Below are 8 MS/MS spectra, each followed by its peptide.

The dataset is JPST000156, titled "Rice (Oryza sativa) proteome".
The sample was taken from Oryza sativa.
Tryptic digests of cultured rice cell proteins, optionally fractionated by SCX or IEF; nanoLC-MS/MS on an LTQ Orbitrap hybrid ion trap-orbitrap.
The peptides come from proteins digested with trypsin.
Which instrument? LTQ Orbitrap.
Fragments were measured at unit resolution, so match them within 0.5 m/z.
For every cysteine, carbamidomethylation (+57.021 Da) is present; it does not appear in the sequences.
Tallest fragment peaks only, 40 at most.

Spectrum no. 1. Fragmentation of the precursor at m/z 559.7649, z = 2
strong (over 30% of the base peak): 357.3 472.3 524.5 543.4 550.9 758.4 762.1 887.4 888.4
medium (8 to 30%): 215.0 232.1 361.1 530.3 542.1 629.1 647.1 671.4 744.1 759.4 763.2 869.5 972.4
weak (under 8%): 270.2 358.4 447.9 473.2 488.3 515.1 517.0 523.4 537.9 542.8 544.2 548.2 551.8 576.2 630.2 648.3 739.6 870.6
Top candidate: ACESQADPLK
How sure: 0.90
Competing matches: nothing close
Precursor error: +7.0 ppm
Share of listed intensity explained: 76%
Fragment ions:
887.4: y8
550.9: p-H2O^2+
758.4: y7
357.3: y3
472.3: y4
524.5: y9^2+
888.4: y8 iso1
543.4: y5
647.1: b6
361.1: b3
232.1: b2
759.4: y7 iso1
972.4: b9
215.0: b2-NH3
629.1: b6-H2O
744.1: b7-H2O
671.4: y6
358.4: y3 iso1
548.2: a5
576.2: b5
473.2: y4 iso1
648.3: b6 iso1

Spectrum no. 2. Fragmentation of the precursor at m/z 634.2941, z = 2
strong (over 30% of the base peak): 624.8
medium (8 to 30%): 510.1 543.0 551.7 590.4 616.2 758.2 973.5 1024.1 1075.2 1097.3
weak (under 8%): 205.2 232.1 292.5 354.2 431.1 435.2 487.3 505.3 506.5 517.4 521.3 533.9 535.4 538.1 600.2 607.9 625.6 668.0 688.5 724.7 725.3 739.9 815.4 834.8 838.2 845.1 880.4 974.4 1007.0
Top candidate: DKADIGSASQEF
How sure: 0.99
Competing matches: nothing close
Precursor error: +0.7 ppm
Share of listed intensity explained: 57%
Fragment ions:
624.8: p-H2O^2+
543.0: b5
973.5: b10
758.2: b8
510.1: y4
1024.1: y10
551.7: b11^2+
600.2: b6
668.0: y6
974.4: b10 iso1
725.3: y7
845.1: b9
838.2: y8

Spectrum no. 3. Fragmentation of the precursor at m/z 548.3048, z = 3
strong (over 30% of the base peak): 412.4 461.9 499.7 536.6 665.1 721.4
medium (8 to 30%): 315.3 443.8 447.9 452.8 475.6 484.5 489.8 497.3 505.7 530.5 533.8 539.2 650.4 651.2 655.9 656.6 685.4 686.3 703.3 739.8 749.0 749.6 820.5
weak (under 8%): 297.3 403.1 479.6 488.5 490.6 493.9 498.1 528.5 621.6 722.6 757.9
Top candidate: TGDKKGVHVATPHPAK
How sure: 0.99
Competing matches: nothing close
Precursor error: -1.5 ppm
Share of listed intensity explained: 65%
Fragment ions:
665.1: b13^2+
461.9: b9^2+
499.7: b15^3+
412.4: b8^2+
721.4: y7
749.0: b15^2+
655.9: b13-H2O^2+
497.3: b10^2+
315.3: y3
820.5: y8
452.8: b9-H2O^2+
650.4: y6
685.4: y13^2+
530.5: b5
488.5: b10-H2O^2+
621.6: y12^2+
722.6: y7 iso1
479.6: y9^2+
297.3: y3-H2O

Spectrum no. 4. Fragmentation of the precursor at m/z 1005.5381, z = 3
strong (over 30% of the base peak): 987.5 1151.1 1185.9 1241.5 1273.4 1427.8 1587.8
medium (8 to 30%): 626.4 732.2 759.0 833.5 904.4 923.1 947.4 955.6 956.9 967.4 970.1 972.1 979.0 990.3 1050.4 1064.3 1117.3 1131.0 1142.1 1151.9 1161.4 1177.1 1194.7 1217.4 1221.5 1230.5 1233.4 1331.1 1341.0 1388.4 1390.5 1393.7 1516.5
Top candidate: LGVDQLPPLAILTGGAAPLAGGGAATGAAGEEAK
How sure: 0.90
Competing matches: nothing close
Precursor error: -5.3 ppm
Share of listed intensity explained: 35%
Fragment ions:
987.5: b10-NH3
1587.8: b17
1241.5: b29^2+
1427.8: y17
1217.4: y15
1142.1: b26^2+
626.4: b6
732.2: y8
904.4: y10
833.5: y9 or y21-H2O^2+
1230.5: b12

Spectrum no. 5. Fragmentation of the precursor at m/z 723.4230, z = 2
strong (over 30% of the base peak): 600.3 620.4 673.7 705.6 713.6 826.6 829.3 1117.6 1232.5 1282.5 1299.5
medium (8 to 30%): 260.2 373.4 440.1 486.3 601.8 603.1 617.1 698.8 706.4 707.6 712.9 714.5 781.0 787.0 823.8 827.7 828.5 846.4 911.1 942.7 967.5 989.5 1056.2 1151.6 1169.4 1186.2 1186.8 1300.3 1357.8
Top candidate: VNDQYLLNLLLK
How sure: 0.99
Competing matches: nothing close
Precursor error: +1.7 ppm
Share of listed intensity explained: 61%
Fragment ions:
600.3: y5
713.6: y6
826.6: y7
1232.5: y10
1117.6: y9
1299.5: b11
620.4: b5
673.7: y11^2+
1186.8: b10
989.5: y8
486.3: y4
846.4: b7
1300.3: b11 iso1
373.4: y3
603.1: b5-NH3
440.1: b4-NH3
260.2: y2
617.1: y10^2+
827.7: y7 iso1

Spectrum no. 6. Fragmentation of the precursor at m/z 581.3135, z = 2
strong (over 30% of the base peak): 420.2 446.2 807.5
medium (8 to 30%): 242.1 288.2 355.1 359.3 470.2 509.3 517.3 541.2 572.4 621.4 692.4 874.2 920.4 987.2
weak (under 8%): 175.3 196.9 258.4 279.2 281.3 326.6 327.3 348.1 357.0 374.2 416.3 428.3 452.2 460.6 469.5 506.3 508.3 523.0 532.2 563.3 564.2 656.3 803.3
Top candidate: GALLDADFALR
How sure: 0.99
Competing matches: nothing close
Precursor error: -5.6 ppm
Share of listed intensity explained: 64%
Fragment ions:
807.5: y7
692.4: y6
920.4: y8
987.2: b10
874.2: b9
572.4: p-H2O^2+
621.4: y5
517.3: y9^2+
355.1: b4
541.2: b6
242.1: b3
470.2: b5
288.2: y2
359.3: y3
803.3: b8
327.3: a4
506.3: y4
656.3: b7
175.3: y1
452.2: b5-H2O

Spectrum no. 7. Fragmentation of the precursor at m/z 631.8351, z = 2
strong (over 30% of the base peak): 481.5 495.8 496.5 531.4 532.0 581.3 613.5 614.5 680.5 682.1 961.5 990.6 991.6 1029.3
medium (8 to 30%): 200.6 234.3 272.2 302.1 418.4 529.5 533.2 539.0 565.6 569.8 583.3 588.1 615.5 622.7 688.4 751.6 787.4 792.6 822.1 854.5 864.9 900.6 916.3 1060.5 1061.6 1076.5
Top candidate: DADPLAVYAISK
How sure: 0.99
Competing matches: nothing close
Precursor error: +0.2 ppm
Share of listed intensity explained: 39%
Fragment ions:
481.5: y9^2+
961.5: y9
680.5: y6
682.1: b7
1029.3: b10
581.3: y5
302.1: b3
622.7: p-H2O^2+
1076.5: y10
583.3: b6
234.3: y2
539.0: y10^2+
751.6: y7
916.3: b9
418.4: y4

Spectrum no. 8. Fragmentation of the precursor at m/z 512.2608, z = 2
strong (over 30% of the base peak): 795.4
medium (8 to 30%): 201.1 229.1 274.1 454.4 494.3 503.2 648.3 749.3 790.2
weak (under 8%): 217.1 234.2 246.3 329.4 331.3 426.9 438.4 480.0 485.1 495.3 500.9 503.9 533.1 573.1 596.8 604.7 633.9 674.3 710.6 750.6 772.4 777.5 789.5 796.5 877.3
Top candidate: DLFDWLSK
How sure: 0.99
Competing matches: nothing close
Precursor error: -0.2 ppm
Share of listed intensity explained: 58%
Taxon: Oryza sativa
Fragment ions:
795.4: y6
201.1: a2
648.3: y5
229.1: b2
503.2: p-H2O^2+
790.2: b6
234.2: y2
877.3: b7
772.4: b6-H2O
796.5: y6 iso1
217.1: y2-NH3
777.5: y6-H2O